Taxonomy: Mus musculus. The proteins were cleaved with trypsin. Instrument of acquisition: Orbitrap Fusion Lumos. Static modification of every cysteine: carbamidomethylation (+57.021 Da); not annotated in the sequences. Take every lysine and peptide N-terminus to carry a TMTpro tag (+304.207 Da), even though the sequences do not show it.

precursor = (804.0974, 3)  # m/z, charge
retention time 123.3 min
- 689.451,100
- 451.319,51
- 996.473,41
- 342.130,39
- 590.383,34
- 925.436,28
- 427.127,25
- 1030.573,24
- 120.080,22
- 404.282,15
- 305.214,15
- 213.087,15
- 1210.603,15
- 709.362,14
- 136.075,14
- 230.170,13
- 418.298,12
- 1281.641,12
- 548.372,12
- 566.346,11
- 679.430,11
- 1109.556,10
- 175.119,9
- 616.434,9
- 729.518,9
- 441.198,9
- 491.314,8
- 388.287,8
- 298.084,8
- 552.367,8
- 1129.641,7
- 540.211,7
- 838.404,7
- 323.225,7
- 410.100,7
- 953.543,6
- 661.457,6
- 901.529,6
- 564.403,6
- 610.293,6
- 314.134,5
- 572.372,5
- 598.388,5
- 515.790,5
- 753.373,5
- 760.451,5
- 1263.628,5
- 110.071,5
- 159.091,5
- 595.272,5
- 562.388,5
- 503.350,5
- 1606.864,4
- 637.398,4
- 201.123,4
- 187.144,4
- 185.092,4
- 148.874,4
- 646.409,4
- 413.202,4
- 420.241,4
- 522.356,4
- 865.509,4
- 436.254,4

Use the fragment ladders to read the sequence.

Taking the precursor at m/z 804.0974 with its charge of 3+, we get a neutral mass of 2409.270 Da.

y series, reading in from the C-terminus, initial value water plus a proton (19.018):
y1 175.119: +156.101 = R
y ion 610.293: +435.174 = a gap (residues unknown)
y ion 709.362: +99.069 = V
y ion 838.404: +129.042 = E
y ion 925.436: +87.032 = S
y ion 996.473: +71.037 = A
y ion 1109.556: +113.083 = L/I
y ion 1210.603: +101.047 = T
y ion 1281.641: +71.038 = A
Last y ion to whole peptide (MH+): 1128.64 = a gap (residues unknown)

The b ladder begins at 1.007 (a proton) and is read from the N-terminus:
b1 404.282: +403.275 = V with the terminal +304.21
b2 491.314: +87.032 = S
b3 590.383: +99.069 = V
b4 689.451: +99.068 = V
b6 901.529: +212.078 = a gap (could be D + P, in either order)
b7 1030.573: +129.044 = E
b8 1129.641: +99.068 = V

Combined: VSVV[212.078]EVATLASEV[435.174]R. These steps give only the mass of each gap. Each L may be isoleucine.

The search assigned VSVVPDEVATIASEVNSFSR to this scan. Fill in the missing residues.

212.078: PD, 212.080 by calculation
435.174: NSFS, 435.175 by calculation
The peptide's calculated mass is 2409.271 Da.

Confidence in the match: 99%
Annotation:
175.119,y1
610.293,y5
709.362,y6
838.404,y7
925.436,y8
996.473,y9
1109.556,y10
1210.603,y11
1281.641,y12
404.282,b1
491.314,b2
590.383,b3
689.451,b4
901.529,b6
1030.573,b7
1129.641,b8
1263.628,y12-H2O
572.372,b3-H2O
562.388,a3
661.457,a4
185.092,int PD-CO
213.087,int PD
342.130,int PDE
441.198,int VPDE
120.080,Imm-F
305.214,tag ion